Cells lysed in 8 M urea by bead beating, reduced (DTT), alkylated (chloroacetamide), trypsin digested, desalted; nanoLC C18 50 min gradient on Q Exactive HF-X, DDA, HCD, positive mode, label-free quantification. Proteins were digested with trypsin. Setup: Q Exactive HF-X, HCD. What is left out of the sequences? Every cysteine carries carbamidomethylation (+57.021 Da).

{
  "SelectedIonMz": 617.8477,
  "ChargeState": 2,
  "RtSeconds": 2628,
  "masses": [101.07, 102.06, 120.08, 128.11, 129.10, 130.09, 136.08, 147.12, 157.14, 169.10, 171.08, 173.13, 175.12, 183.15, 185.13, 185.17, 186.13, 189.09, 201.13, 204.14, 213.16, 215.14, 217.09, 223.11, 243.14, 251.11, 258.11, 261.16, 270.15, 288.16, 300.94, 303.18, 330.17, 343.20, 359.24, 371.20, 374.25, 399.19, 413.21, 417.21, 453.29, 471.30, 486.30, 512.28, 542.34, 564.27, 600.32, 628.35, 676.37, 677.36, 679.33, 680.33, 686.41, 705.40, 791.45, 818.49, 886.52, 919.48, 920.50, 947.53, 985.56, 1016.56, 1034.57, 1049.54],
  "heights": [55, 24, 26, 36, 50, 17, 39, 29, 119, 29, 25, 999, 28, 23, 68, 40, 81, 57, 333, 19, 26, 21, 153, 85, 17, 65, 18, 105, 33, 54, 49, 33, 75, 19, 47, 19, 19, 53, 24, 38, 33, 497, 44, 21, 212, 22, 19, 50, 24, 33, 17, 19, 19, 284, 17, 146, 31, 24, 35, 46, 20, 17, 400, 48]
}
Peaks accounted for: 102.06 E immonium | 129.10 y1-H2O | 130.09 y1-NH3 | 136.08 Y immonium | 147.12 y1 | 169.10 internal AP | 173.13 a2 | 186.13 y2-H2O | 189.09 internal SE-CO | 201.13 b2 | 204.14 y2 | 215.14 internal EL-CO | 217.09 internal SE | 243.14 internal EL | 261.16 y3 | 270.15 b3-H2O | 288.16 b3 | 330.17 internal SEL | 374.25 y4 | 399.19 b4-H2O | 417.21 b4 | 471.30 y5 | 512.28 b5-H2O | 542.34 y6 | 705.40 y7 | 818.49 y8 | 947.53 y9 | 1016.56 y10-H2O | 1034.57 y10
Leading candidate: TVSELYAPIGGK
Chance of being right: 0.99
Also possible: none
Mods: none
Molecular formula: C56H91N13O18
Matched intensity: 75%
Bond coverage: 10 of 11
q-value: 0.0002
Organism: Brochothrix thermosphacta
Precursor neutral mass: 1233.681 Da
Order not shown by the fragments: T1-V2